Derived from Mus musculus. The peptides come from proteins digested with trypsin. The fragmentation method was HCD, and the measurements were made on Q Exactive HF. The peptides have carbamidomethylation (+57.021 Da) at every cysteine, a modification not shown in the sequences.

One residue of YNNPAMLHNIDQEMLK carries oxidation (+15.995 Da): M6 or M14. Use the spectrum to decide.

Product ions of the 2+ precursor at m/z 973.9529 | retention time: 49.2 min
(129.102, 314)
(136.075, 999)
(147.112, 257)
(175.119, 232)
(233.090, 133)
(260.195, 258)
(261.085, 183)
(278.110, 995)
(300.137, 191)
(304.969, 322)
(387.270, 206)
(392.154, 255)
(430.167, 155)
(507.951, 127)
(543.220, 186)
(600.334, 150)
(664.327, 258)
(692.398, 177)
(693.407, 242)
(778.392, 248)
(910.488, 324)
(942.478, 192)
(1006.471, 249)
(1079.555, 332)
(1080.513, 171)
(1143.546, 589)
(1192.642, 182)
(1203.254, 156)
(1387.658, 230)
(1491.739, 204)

Site: M14. Peptide: YNNPAMLHNIDQEM[Oxidation]LK. Placement on M14 fits y(5) at 664.327, y(8) at 1006.471 and y(9) at 1143.546; placement on M6 does not.

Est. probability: 0.99
Fragment annotation: 129.102: y(1)-18 | 136.075: imm Y | 147.112: y(1) | 260.195: y(2) | 261.085: b(2)-17 | 278.110: b(2) | 300.137: PAM internal | 392.154: b(3) | 543.220: b(5)-17 | 600.334: y(5)-64 | 664.327: y(5) | 778.392: y(13)(2+) | 942.478: y(8)-64 | 1006.471: y(8) | 1143.546: y(9) | 1387.658: y(11)